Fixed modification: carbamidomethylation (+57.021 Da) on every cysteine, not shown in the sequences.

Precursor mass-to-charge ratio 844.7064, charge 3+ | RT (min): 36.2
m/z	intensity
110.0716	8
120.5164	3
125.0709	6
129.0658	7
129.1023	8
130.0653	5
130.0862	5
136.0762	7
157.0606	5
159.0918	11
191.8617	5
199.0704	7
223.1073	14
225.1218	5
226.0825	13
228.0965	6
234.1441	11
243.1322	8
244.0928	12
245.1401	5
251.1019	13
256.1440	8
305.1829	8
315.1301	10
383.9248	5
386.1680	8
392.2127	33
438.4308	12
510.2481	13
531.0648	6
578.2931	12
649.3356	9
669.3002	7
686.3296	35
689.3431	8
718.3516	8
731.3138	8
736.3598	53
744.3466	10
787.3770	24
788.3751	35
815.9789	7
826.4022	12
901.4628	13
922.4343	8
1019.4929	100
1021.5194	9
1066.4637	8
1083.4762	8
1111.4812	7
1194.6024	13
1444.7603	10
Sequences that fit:
1. SSSAASNNHQVGSGNDPWSAWSASK | high, 90%
Molecular formula: C105H154N34O40
Monoisotopic mass: 2531.1062 Da
Matched intensity: 50%
Cleavages seen: 9 of 24
Protein: Sorting nexin-9 (SNX9, Q9Y5X1)
Position in protein: 91-115
Protein's organism: Homo sapiens
Residues whose order the peaks leave open: S1-V11, G12-D16, S24-K25
Identified fragments: y2+ at 234.1441 | y3+ at 305.1829 | y4+ at 392.2127 | y5+ at 578.2931 | y6+ at 649.3356 | y7+ at 736.3598 | y8+ at 922.4343 | y9+ at 1019.4929 | y9++ at 510.2481 | b11+ at 1083.4762 | y1-H2O+ at 129.1023 | y1-NH3+ at 130.0862 | y7-H2O+ at 718.3516 | b2-H2O+ at 157.0606 | b3-H2O+ at 244.0928 | b4-H2O+ at 315.1301 | b5-H2O+ at 386.1680 | b11-NH3+ at 1066.4637 | imm H at 110.0716 | imm W at 159.0918

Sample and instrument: Organism of origin: Homo sapiens. Fragment ions were generated by HCD.